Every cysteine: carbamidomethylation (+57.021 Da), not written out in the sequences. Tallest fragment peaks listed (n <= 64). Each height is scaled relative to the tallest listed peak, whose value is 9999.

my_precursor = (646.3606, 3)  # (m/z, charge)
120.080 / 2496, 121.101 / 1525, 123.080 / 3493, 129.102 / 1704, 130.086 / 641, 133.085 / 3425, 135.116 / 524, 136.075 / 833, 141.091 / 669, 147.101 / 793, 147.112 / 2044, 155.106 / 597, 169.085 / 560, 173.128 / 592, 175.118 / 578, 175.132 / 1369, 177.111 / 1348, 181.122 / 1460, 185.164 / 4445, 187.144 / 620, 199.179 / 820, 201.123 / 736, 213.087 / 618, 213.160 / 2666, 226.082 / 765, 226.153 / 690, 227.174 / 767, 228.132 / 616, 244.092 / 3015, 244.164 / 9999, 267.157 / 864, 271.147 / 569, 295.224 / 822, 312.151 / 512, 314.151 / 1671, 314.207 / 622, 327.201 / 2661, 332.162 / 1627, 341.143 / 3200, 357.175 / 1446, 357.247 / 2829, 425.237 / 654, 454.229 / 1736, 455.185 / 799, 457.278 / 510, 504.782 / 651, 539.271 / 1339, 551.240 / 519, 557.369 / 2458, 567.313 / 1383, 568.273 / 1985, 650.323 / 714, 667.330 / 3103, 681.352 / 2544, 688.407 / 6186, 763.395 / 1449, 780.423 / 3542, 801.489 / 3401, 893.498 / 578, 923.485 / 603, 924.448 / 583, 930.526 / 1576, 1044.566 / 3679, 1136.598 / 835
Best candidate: LVNPDQLLNEIMSILPK
Confidence in the match: 99%
Molecular formula: C87H149N21O26S
Explained intensity: 72%
Bonds covered: 12 of 16
Source protein: Maternal embryonic leucine zipper kinase (MELK, Q14680)
Residues: 568-584
Measured neutral mass: 1936.060 Da
Explained peaks: 129.102 (y1-H2O), 130.086 (y1-NH3), 147.112 (y1), 173.128 (internal SI-CO), 185.164 (a2), 199.179 (internal LL-CO), 201.123 (internal SI), 213.087 (internal PD), 213.160 (b2), 226.153 (y2-H2O), 227.174 (internal LL), 228.132 (internal LN), 244.092 (internal DQ), 244.164 (y2), 314.151 (internal IMS-H2O), 314.207 (internal SIL), 327.201 (b3), 332.162 (internal IMS), 341.143 (internal PDQ), 357.175 (internal DQL), 357.247 (y3), 454.229 (internal PDQL), 455.185 (internal NPDQ), 557.369 (y5), 567.313 (internal PDQLL), 650.323 (b6-NH3), 667.330 (b6), 681.352 (internal PDQLLN), 688.407 (y6), 763.395 (b7-NH3), 780.423 (b7), 801.489 (y7), 893.498 (b8), 930.526 (y8), 1044.566 (y9), 1136.598 (b10)

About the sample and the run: The sample was taken from Homo sapiens. Digestion of the proteins employed trypsin. Which fragmentation method? HCD.